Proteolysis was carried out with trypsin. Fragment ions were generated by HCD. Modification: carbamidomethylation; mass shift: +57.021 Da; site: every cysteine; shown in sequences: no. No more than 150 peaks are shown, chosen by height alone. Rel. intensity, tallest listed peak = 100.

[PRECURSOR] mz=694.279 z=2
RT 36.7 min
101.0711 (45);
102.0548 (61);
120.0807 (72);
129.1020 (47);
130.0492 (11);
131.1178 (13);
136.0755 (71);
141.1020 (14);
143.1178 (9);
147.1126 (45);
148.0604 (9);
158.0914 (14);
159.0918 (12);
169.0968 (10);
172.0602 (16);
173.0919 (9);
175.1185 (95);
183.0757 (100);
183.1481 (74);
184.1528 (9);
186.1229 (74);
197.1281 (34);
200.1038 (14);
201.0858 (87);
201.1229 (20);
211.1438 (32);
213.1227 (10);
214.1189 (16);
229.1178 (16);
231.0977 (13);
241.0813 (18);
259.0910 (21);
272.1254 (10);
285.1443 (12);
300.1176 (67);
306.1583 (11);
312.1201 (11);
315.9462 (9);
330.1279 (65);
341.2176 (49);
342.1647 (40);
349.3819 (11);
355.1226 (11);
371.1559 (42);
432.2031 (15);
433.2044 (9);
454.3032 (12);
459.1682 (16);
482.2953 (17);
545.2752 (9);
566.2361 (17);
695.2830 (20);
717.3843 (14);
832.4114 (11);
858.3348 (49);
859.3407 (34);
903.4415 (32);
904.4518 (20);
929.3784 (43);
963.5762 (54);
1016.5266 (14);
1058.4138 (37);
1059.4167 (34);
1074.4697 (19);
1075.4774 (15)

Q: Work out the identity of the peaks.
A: 175.12 y1 +R, 306.16 y2 +M, 566.24 y4 +EM, 858.33 y6 +YE, 929.38 y7 +A, 1058.41 y8 +E, 130.05 b1 +[Acetyl]-S, 201.09 b2 +A, 330.13 b3 +E, 459.17 b4 +E, 158.09 y1-NH3, 183.08 b2-H2O, 312.12 b3-H2O, 102.05 a1, 173.09 a2, 136.08 imm Y, 859.34 y6 iso1, 1059.42 y8 iso1

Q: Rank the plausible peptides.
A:
* [Acetyl]-SAEEAYEEMMR (prob. 0.99)

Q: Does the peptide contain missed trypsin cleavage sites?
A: No site was missed.

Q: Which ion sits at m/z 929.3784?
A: m/z 929.3784 is assigned as y7, that is, the last 7 residues (AYEEMMR), charge 1+.

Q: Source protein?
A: Protein bassoon (BSN, Q9UPA5), residues 1183 to 1193.

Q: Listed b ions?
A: b1, b2, b3 and b4.